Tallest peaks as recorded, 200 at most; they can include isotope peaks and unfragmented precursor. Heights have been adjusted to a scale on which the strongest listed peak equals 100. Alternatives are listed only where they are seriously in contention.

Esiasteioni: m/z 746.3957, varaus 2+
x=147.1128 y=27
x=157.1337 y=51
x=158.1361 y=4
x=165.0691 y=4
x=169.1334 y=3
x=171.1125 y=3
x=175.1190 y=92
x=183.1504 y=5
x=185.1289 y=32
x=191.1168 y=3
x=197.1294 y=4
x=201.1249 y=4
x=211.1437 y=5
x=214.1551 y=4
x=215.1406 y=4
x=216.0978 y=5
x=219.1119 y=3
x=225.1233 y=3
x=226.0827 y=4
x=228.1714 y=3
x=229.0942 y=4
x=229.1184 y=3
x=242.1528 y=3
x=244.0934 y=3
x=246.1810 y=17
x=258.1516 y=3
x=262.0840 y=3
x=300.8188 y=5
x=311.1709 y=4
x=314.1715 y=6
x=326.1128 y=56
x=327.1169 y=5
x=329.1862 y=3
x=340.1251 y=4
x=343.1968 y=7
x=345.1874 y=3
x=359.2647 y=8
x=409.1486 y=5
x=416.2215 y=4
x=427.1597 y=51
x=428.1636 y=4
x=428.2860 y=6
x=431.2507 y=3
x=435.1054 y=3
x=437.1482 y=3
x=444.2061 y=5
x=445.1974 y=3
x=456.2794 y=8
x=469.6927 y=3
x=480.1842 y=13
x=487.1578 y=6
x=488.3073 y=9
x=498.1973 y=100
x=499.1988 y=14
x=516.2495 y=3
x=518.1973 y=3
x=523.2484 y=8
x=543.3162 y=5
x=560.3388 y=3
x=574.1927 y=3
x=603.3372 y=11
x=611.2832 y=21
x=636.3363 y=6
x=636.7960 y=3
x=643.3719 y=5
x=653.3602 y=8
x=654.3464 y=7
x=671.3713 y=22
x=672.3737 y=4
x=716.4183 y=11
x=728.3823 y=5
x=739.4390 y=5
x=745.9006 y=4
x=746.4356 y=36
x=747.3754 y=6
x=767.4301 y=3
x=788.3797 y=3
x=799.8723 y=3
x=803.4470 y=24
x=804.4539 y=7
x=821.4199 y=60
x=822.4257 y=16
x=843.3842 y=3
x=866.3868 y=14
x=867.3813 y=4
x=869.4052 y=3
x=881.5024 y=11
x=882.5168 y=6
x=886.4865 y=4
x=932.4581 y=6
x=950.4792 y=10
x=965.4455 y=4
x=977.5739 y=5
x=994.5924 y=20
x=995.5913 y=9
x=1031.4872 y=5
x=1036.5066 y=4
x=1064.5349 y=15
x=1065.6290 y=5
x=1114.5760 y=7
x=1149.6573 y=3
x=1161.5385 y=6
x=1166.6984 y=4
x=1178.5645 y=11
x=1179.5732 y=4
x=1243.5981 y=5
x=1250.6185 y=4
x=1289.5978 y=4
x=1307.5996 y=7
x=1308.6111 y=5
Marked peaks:
internal-IA-CO 157.1337
internal-IA-CO isotope 158.1361
y1 175.1190
internal-IA 185.1289
internal-LS 201.1249
b2-NH3 211.1437
internal-SQ 216.0978
b2 228.1714
internal-DL 229.1184
y2 326.1128
y2 isotope 327.1169
b3 343.1968
y3-H2O 409.1486
y3 427.1597
y3 isotope 428.1636
a4 428.2860
internal-DLSQ 444.2061
b4 456.2794
y4-H2O 480.1842
y4 498.1973
y4 isotope 499.1988
b5 543.3162
y5 611.2832
b6-H2O 653.3602
b6-NH3 654.3464
b6 671.3713
b6 isotope 672.3737
y7 821.4199
y7 isotope 822.4257
b8 881.5024
y8-NH3 932.4581
b9-NH3 977.5739
b9 994.5924
b9 isotope 995.5913
y9 1036.5066
b10 1065.6290
b11-NH3 1149.6573
Assignment: KVDLSQPLIATC[+47.9847]R - 90%
Chemical formula: C62H110N18O22S; Error: +0.4 ppm; Explained intensity: 61%; From protein: Thiosulfate sulfurtransferase (Tst, P24329); Residues: 237-249; Order not fixed by the main ion series: K1-V2, P7-L8

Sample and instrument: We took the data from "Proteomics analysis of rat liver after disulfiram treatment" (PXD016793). Species of origin: Rattus norvegicus. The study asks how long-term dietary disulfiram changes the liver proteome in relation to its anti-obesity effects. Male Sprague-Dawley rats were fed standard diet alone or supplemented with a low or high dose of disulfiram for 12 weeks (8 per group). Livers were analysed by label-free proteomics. Sample details: strain: Sprague-Dawley; material: liver; treatment: disulfiram; dose: 100 mg/kg body weight; medium: standard diet; time: 12 weeks. Enzymatic digestion was performed using trypsin. Which instrument and fragmentation? Q Exactive and HCD.